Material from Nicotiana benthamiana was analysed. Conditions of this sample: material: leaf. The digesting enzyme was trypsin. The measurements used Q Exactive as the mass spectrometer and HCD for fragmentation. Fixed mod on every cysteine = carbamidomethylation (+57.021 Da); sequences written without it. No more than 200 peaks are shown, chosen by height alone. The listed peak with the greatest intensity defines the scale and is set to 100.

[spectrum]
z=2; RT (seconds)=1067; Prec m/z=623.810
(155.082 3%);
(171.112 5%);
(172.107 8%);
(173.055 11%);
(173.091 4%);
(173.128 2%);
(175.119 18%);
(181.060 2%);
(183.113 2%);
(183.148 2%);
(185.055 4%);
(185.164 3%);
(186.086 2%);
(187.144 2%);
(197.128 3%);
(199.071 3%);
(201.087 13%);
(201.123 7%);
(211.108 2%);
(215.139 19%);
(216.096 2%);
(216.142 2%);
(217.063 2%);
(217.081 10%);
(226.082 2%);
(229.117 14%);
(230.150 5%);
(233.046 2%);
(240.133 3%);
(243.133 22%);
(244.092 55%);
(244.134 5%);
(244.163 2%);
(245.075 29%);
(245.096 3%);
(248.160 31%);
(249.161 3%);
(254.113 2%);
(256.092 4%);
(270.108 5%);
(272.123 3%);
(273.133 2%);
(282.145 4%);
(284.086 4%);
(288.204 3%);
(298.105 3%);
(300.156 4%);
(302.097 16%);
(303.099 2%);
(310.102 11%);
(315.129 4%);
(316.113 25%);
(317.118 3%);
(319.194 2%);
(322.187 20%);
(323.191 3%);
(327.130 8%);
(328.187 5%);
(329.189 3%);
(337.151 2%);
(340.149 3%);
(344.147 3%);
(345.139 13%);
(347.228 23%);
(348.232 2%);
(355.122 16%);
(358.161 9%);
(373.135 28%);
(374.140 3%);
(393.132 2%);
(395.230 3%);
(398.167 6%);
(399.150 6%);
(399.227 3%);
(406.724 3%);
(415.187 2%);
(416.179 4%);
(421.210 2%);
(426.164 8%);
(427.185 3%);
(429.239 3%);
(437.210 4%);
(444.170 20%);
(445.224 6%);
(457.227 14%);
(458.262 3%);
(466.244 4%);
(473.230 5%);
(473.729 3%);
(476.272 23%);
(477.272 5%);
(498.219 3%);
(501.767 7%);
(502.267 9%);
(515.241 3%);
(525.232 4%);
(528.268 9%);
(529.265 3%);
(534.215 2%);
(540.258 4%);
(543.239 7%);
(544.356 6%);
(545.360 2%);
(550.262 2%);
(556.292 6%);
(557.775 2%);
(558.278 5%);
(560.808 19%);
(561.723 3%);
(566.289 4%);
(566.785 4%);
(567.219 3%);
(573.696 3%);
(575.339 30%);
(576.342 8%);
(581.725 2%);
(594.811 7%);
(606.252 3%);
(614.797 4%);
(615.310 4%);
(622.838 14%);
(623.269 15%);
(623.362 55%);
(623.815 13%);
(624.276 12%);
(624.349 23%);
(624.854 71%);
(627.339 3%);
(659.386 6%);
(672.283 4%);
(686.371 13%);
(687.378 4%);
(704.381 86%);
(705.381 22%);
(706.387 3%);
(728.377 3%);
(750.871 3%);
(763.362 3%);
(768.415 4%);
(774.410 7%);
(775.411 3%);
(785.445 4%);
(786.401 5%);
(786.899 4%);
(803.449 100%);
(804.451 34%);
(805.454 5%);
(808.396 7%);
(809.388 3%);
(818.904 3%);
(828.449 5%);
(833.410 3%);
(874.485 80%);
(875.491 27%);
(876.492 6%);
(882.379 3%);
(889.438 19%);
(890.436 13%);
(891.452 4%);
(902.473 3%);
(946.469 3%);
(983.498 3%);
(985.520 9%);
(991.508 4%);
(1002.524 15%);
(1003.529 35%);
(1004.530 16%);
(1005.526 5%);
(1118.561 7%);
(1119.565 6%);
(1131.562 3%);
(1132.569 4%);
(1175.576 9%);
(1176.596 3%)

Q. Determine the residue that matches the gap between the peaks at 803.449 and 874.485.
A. It works out to 71.036, which fits alanine (A) (residue mass 71.037).

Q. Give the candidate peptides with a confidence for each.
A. AGDEAVEVEVTK, 99%

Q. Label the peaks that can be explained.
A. 248.160 y2, 347.228 y3, 476.272 y4, 575.339 y5, 704.381 y6, 803.449 y7, 874.485 y8, 1003.529 y9, 502.267 y9²⁺, 1118.561 y10, 1175.576 y11, 244.092 b3, 373.135 b4, 444.170 b5, 543.239 b6, 672.283 b7, 230.150 y2-H2O, 458.262 y4-H2O, 686.371 y6-H2O, 785.445 y7-H2O, 985.520 y9-H2O, 226.082 b3-H2O, 355.122 b4-H2O, 426.164 b5-H2O, 525.232 b6-H2O, 882.379 b9-H2O, 216.096 a3, 345.139 a4, 416.179 a5, 515.241 a6, 171.112 internal AV, 173.055 internal GD, 173.091 internal EA-CO, 173.128 internal VT-CO, 183.113 internal VT-H2O, 201.087 internal EA, 201.123 internal VT, 211.108 internal VE-H2O, 217.081 internal DE-CO, 229.117 internal VE, 245.075 internal DE, 282.145 internal EAV-H2O, 284.086 internal GDE-H2O, 298.105 internal DEA-H2O, 300.156 internal EAV, 302.097 internal GDE, 316.113 internal DEA, 328.187 internal VEV, 340.149 internal EVE-H2O, 358.161 internal EVE, 457.227 internal VEVE, 249.161 y2 iso1, 303.099 internal GDE iso1, 317.118 internal DEA iso1, 348.232 y3 iso1, 374.140 b4 iso1, 477.272 y4 iso1, 576.342 y5 iso1, 687.378 y6-H2O iso1, 705.381 y6 iso1, 706.387 y6 iso2, 804.451 y7 iso1, 805.454 y7 iso2, 875.491 y8 iso1, 876.492 y8 iso2, 1004.530 y9 iso1, 1005.526 y9 iso2, 1119.565 y10 iso1

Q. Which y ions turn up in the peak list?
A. y2, y3, y4, y5, y6, y7, y8, y9, y10 and y11.

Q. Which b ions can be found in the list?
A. b3, b4, b5, b6 and b7.

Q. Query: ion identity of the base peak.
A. Peak m/z 803.449 -> y7: the last 7 residues (VEVEVTK), charge 1+.